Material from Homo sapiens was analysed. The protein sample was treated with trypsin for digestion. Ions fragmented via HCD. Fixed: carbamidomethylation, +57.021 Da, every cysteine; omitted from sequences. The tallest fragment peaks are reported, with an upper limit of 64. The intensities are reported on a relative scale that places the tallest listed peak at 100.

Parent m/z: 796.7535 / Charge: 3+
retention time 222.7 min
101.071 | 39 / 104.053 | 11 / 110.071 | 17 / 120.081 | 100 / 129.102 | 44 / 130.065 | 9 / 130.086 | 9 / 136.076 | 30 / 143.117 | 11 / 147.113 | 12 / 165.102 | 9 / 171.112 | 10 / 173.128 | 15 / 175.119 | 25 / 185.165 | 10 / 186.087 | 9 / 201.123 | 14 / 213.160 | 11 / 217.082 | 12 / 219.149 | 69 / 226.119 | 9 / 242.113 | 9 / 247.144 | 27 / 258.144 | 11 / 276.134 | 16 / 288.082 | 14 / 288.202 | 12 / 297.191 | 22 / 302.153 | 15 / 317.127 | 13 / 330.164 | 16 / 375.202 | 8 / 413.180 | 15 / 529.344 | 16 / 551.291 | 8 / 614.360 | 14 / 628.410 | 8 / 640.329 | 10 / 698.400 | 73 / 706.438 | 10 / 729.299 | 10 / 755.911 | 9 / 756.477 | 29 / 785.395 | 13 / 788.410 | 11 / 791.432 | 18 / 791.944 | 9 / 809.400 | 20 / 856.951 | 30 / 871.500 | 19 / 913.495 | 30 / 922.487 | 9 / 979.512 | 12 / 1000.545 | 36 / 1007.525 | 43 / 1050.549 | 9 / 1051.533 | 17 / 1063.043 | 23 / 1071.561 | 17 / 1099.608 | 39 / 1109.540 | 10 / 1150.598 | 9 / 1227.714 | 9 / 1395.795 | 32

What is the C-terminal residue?
Residue: arginine (R).

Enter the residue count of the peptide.
21 amino acid residues.

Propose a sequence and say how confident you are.
VFQGMLMADPAKVEDQVQLLR
Confidence: 0.99

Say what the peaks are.
imm Q (101.07), imm M (104.05), imm F (120.08), y1 (175.12), internal QG (186.09), a2 (219.15), b2 (247.14), internal FQ (276.13), y2 (288.20), internal PAK (297.19), internal GML (302.15), internal QGM (317.13), b3 (375.20), y4 (529.34), y10++ (614.36), y5 (628.41), internal PAKVED (640.33), y12++ (698.40), y13++ (755.91), y6 (756.48), y14++ (791.43), y15++ (856.95), y7 (871.50), y16++ (913.50), y8 (1000.55), y18++ (1007.53), y19-NH3++ (1063.04), y19++ (1071.56), y9 (1099.61), y10 (1227.71), y12 (1395.80)

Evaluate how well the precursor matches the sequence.
Theoretical m/z = 796.7520, thus error = +1.9 ppm.

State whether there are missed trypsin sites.
Missed after K12; count 1.

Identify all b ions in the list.
b2 and b3.